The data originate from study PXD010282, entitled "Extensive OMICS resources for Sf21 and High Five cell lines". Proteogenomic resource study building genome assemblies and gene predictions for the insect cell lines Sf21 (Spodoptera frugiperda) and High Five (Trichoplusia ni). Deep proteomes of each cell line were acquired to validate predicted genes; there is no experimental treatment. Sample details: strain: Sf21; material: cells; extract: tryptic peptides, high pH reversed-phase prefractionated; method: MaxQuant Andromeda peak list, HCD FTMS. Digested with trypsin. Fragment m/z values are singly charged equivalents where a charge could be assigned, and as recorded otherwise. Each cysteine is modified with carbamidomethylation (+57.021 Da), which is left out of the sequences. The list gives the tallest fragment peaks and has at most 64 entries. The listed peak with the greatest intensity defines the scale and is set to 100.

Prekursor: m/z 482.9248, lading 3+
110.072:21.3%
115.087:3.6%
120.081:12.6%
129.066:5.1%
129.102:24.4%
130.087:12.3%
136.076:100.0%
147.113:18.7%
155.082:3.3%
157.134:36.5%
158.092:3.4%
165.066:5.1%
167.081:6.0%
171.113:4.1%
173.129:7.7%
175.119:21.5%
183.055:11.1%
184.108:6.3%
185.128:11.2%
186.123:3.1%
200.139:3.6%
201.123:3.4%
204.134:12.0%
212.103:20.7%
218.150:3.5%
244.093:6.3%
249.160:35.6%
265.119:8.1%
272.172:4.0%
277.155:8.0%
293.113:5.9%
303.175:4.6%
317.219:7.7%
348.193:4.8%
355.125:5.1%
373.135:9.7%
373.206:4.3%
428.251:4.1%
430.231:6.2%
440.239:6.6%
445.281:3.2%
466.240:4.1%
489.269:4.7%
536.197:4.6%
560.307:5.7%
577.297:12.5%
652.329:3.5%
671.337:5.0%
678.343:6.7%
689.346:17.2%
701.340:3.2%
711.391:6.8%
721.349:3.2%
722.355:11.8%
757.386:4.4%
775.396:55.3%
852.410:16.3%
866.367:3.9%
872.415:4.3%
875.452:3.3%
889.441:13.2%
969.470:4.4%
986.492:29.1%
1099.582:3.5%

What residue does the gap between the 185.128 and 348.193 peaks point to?
For a gap of 163.065, the match is tyrosine (Y), with residue mass 163.063.

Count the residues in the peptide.
It has 12 residues.

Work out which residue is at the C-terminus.
R, arginine.

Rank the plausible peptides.
#1 ALYLPNPTHHQR	almost certain

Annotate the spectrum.
Imm-H	110.072
Imm-Y	136.076
a2	157.134
y1-NH3	158.092
y1	175.119
PN-CO internal	184.108
b2	185.128
PN internal	212.103
LY-CO internal	249.160
LY internal	277.155
y2	303.175
b3	348.193
y3	440.239
y4	577.297
y5	678.343
y6-H2O	757.386
y6	775.396
y7-NH3	872.415
y7	889.441
y8-NH3	969.470
y8	986.492
y9	1099.582

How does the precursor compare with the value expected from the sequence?
Taking 482.9249 as the calculated m/z, the error equals -0.1 ppm.

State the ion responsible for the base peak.
m/z 136.076 is labelled Imm-Y, which refers to the immonium ion of tyrosine.

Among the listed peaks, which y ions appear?
y1, y2, y3, y4, y5, y6, y7, y8 and y9.